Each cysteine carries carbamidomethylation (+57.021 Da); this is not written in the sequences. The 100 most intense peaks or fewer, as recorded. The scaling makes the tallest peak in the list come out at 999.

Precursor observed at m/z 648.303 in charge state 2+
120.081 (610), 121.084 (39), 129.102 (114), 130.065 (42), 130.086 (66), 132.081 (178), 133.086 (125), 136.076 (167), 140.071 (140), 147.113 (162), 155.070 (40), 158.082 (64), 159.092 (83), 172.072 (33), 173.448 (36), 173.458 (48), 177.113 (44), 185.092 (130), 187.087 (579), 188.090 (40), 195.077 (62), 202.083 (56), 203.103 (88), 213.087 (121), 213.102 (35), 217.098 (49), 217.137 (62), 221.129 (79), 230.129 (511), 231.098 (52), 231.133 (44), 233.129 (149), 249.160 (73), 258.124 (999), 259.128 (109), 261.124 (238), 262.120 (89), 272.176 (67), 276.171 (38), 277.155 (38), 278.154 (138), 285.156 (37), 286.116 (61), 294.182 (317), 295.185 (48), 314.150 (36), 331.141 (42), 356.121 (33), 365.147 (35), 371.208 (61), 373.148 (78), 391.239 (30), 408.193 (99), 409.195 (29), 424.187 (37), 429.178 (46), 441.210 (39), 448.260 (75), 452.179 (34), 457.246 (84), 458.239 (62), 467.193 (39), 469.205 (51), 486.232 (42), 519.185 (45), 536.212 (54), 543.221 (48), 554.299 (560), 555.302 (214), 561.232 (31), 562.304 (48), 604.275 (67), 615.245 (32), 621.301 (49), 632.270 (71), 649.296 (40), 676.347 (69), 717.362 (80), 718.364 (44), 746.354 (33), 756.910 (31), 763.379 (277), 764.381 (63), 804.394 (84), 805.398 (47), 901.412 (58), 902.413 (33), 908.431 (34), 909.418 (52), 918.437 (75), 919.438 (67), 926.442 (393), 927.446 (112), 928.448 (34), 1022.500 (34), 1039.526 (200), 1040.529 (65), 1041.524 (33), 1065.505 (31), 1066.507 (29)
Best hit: ETFNSYPYFK
How sure: very strong, 99%
Modified residues: none; Chemical formula: C63H82N12O18; Calculated mass: 1294.5870 Da; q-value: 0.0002; From protein: Penicillin-binding protein, 1A family (HMPREF0397_2079, D5RFU4); Location: 320-329; Organism: Fusobacterium nucleatum; Residues the ladder does not order: E1-T2
Annotated peaks:
- imm F, 120.081
- imm F iso1, 121.084
- y1-H2O, 129.102
- y1-NH3, 130.086
- imm Y, 136.076
- y1, 147.113
- a2, 203.103
- b2-H2O, 213.087
- b2, 231.098
- y2-H2O, 276.171
- y2-NH3, 277.155
- y2, 294.182
- y2 iso1, 295.185
- internal NSY, 365.147
- internal PYF, 408.193
- internal PYF iso1, 409.195
- internal YPY, 424.187
- y3, 457.246
- y4, 554.299
- y4 iso1, 555.302
- b5-H2O, 561.232
- y5, 717.362
- y5 iso1, 718.364
- y6, 804.394
- y6 iso1, 805.398
- y7-NH3, 901.412
- y7-NH3 iso1, 902.413
- y7, 918.437
- y7 iso1, 919.438
- y8, 1065.505
- y8 iso1, 1066.507
Further peaks fit a co-eluting peptide: AWIYSNNGIMK, charge 2, m/z 648.82; its peaks: b2 258.124, y2 278.154, b3 371.208, y3 391.239, y4 448.260, y5 562.304, b5 621.301, y6 676.347, y7 763.379, y8 926.442, y9 1039.526

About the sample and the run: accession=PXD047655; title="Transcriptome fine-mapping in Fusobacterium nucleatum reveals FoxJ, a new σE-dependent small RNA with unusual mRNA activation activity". Derived from Fusobacterium nucleatum subsp. nucleatum ATCC 23726. Sample conditions: strain: ATCC 23726; material: cells; genome: NZ_CP028109.1. The proteins had been digested by trypsin. Setup: Orbitrap Fusion, HCD.